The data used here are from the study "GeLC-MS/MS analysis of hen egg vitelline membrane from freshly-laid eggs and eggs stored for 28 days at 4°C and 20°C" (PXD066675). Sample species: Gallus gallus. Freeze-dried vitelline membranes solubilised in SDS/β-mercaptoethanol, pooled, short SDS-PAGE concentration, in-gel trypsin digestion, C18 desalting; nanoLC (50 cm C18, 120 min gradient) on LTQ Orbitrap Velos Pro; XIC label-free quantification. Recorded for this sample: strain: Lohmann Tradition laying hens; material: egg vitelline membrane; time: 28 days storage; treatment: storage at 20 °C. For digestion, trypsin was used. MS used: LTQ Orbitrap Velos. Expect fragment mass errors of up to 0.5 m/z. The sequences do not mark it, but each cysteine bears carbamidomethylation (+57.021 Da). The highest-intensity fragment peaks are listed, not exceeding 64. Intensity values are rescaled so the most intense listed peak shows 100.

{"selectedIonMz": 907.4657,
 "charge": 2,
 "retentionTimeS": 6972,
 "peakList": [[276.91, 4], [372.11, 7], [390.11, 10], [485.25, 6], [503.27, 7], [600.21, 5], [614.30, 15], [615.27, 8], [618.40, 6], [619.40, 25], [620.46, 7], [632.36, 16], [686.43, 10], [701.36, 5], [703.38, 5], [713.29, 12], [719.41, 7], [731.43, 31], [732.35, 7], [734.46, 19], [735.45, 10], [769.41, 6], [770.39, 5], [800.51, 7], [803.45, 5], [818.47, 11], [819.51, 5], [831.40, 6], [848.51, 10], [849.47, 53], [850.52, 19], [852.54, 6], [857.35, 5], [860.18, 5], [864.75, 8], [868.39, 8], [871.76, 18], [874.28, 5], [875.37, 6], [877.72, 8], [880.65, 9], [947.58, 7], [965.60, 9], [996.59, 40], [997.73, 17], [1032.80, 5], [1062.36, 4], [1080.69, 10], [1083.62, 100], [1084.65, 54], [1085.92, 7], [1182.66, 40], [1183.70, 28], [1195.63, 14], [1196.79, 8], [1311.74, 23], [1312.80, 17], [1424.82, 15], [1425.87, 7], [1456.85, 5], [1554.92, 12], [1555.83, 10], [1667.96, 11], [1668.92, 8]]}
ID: EFILEVSFDDPYVLK (very high)
Mods: none
Chemical formula: C87H128N16O26
Monoisotopic mass: 1812.9186 Da
Share of listed intensity explained: 80%
Bond coverage: 10 of 14
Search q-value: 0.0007
Protein match: Long intergenic non-protein coding RNA 954 (LINC00954, A0A8V0XAA5)
Order not fixed by the main ion series: E1-F2, P11-V13, L14-K15
Explained peaks: b3+ at 390.11, b4-H2O+ at 485.25, b4+ at 503.27, b5-H2O+ at 614.30, b5-H2O+ M+1 at 615.27, y5+ at 619.40, y5+ M+1 at 620.46, b5+ at 632.36, a6+ at 703.38, y12++ or b6-H2O+ at 713.29, b6+ at 731.43, b6+ M+1 at 732.35, y6+ at 734.46, y6+ M+1 at 735.45, y13++ at 769.41, b7-H2O+ at 800.51, b7+ at 818.47, b7+ M+1 at 819.51, y7+ at 849.47, y7+ M+1 at 850.52, b8-H2O+ at 947.58, b8+ at 965.60, y8+ at 996.59, y8+ M+1 at 997.73, b9+ at 1080.69, y9+ at 1083.62, y9+ M+1 at 1084.65, y10+ at 1182.66, y10+ M+1 at 1183.70, b10+ at 1195.63, b10+ M+1 at 1196.79, y11+ at 1311.74, y11+ M+1 at 1312.80, y12+ at 1424.82, y12+ M+1 at 1425.87, b13+ at 1554.92, b13+ M+1 at 1555.83, b14+ or y14-NH3+ at 1667.96